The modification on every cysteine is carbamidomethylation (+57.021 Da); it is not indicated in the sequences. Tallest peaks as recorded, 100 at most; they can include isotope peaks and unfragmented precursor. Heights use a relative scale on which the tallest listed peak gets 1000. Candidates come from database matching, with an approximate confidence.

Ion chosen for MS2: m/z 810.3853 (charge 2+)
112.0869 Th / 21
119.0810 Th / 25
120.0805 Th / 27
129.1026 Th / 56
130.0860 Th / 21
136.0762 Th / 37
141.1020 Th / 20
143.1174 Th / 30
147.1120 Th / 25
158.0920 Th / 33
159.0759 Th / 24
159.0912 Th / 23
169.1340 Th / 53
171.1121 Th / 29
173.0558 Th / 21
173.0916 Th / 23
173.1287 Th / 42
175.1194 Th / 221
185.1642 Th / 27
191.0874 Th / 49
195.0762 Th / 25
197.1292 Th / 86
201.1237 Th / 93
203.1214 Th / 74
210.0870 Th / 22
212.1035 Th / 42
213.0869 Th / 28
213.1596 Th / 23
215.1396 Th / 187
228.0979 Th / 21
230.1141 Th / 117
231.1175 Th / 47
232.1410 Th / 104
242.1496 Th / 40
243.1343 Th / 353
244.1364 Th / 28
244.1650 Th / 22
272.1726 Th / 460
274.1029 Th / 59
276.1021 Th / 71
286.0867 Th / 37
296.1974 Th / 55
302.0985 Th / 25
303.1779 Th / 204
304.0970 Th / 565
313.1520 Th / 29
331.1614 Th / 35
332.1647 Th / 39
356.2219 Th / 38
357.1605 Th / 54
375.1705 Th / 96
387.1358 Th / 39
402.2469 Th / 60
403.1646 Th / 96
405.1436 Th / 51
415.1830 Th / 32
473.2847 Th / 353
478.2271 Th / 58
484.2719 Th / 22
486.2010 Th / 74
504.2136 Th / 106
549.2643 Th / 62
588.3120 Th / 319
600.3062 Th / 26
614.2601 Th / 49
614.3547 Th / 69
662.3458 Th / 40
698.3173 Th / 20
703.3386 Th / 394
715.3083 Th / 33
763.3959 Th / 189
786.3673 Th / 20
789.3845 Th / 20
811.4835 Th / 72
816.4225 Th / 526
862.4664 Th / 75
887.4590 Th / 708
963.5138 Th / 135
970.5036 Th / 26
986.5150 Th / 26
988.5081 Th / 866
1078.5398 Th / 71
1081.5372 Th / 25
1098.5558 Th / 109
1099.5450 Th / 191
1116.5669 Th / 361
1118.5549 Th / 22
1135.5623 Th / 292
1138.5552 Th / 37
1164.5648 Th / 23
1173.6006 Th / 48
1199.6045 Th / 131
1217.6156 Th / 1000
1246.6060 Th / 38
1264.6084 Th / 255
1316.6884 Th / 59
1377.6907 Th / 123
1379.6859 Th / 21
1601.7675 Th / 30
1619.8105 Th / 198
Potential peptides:
#1 GDMVTQTAIDDAVAGR (confidence 99%)
Modified residues: none
Elemental formula: C65H110N20O26S
Monoisotopic mass: 1618.7621 Da
Precursor mass error: -3.7 ppm
Explained intensity: 66%
Cleavages seen: 14 of 15
Source protein: Beta-ketoacyl synthase N-terminal domain-containing protein (SRIMR7_04870, A0ABY3YTX9)
Protein's organism: Streptomyces rimosus
Neutral mass: 1618.756 Da
Order not shown by the fragments: G1-D2
Peak identities:
ion	m/z
y12	1217.6156
y10	988.5081
y9	887.4590
b3	304.0970
y8	816.4225
y7	703.3386
y11	1116.5669
y5	473.2847
y6	588.3120
y1	175.1194
y3	303.1779
y11-NH3	1099.5450
y12-H2O	1199.6045
internal-TQ	230.1141
y11-H2O	1098.5558
b5	504.2136
y2	232.1410
a4	375.1705
b4	403.1646
internal-VT	201.1237
b5-H2O	486.2010
internal-MV-CO	203.1214
a3	276.1021
y4	402.2469
y13	1316.6884
b6-H2O	614.2601
internal-MV	231.1175
internal-TQ-H2O	212.1035
internal-VT-CO	173.1287
internal-AVA	242.1496
internal-MVT	332.1647
b3-H2O	286.0867
internal-TQT	331.1614
b7-H2O	715.3083
y1-NH3	158.0920
internal-AIDD	415.1830
internal-AV-CO	143.1174
internal-TQT-H2O	313.1520
internal-AV	171.1121
y10-H2O	970.5036
y12-H2O++	600.3062
internal-DDA	302.0985
internal-TA	173.0916
b2	173.0558
R-NH3 immonium	112.0869

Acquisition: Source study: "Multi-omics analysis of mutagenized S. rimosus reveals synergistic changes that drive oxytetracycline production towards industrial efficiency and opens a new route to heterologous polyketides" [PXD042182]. The sample is from Streptomyces rimosus subsp. rimosus. Conditions of this sample: material: cells. Protease for the digest: trypsin. For these measurements the instrument was Q Exactive HF. Multiply charged fragments may be listed at their singly charged m/z, since the data were charge-deconvoluted.